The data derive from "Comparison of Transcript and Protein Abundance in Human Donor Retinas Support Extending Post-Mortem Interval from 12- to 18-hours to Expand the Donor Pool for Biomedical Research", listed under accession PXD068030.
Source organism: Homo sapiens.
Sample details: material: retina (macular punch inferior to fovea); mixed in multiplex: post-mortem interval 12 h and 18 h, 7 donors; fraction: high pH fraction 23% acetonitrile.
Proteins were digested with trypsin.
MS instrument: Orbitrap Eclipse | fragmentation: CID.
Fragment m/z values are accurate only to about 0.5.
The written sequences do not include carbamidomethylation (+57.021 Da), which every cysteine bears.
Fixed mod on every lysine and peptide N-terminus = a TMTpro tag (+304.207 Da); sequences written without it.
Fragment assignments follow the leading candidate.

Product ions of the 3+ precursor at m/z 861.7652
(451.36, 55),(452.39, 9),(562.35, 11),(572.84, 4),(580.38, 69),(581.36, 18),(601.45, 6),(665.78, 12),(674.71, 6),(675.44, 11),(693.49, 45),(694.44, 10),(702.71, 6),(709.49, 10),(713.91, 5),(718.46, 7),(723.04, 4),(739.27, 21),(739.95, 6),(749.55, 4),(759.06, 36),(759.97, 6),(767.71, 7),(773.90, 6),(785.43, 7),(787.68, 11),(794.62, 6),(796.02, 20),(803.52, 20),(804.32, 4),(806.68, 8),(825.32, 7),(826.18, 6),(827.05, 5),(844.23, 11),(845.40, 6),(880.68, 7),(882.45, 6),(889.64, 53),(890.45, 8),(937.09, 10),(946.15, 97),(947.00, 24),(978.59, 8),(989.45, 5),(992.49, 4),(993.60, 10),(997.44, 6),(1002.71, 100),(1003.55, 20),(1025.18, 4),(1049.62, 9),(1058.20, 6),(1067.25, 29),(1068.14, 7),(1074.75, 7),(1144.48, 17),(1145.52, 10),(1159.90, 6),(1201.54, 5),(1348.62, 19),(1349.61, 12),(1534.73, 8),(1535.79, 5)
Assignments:
y1+	451.36
y1+ iso1	452.39
y2-H2O+	562.35
y2+	580.38
y2+ iso1	581.36
b9-H2O++	665.78
y3+	693.49
y3+ iso1	694.44
b10-H2O++	709.49
b10++	718.46
b11-H2O++	759.06
b12++	803.52
y4+	806.68
b5+	882.45
b14++	889.64
b15-H2O++	937.09
b15++	946.15
y6+	978.59
b16-H2O++	993.60
b6+	997.44
b16++	1002.71
y7+	1049.62
b17-H2O++	1058.20
b17++	1067.25
b7+	1144.48
b7+ iso1	1145.52
b8+	1201.54
b9+	1348.62
b9+ iso1	1349.61
b11+	1534.73
b11+ iso1	1535.79
Match: DSDMEDFGFSVADGLLEK, 99%
Calculated monoisotopic mass: 2582.2707 Da
Error: +1.2 ppm
Intensity explained: 73%
Bonds covered: 12 of 17
Precursor neutral mass: 2582.274 Da